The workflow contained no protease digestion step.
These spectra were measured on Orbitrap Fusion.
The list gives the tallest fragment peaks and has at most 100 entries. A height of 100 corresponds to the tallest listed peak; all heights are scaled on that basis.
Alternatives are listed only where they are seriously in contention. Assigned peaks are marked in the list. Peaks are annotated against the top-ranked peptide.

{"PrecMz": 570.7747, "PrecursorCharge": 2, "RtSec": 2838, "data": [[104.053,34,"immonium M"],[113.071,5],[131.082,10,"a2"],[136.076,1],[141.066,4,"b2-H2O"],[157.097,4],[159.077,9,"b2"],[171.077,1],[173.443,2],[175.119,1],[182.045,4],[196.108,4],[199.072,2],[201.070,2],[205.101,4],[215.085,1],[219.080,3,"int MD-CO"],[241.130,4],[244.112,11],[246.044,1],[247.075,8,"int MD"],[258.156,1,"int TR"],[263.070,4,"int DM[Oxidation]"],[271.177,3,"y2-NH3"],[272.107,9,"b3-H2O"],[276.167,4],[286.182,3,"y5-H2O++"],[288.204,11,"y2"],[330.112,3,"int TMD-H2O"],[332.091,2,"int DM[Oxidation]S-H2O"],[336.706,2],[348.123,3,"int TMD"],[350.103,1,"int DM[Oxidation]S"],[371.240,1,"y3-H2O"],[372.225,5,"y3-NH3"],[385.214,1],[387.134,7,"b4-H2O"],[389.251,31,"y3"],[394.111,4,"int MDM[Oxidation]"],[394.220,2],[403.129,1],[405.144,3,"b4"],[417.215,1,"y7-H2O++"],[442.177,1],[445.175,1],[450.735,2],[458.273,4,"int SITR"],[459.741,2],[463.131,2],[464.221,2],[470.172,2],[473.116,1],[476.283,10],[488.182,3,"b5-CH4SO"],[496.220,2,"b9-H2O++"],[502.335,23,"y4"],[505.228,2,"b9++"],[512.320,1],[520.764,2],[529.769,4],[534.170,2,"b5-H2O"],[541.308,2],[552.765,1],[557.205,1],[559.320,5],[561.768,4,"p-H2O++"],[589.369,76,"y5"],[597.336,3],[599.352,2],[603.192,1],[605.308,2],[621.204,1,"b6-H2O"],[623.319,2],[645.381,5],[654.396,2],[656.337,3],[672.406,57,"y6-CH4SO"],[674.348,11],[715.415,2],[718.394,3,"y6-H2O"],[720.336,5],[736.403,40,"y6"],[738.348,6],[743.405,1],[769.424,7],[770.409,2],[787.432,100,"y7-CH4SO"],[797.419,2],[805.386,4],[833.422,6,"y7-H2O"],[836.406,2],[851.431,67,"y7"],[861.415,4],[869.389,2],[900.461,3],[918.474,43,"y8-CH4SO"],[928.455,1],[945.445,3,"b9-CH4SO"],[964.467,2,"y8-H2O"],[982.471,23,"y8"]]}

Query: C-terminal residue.
Leucine or isoleucine [L/I].

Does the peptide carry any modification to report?
Yes, list oxidation on M5.

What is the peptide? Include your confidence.
GTMDM[Oxidation]SITRL
Reliability: 99%
Also possible: none found

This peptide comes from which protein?
Anaphase-promoting complex subunit 1 (ANAPC1, Q9H1A4), residues 1218 to 1227.

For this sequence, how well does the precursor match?
Error +2.9 ppm vs. calculated m/z 570.7730.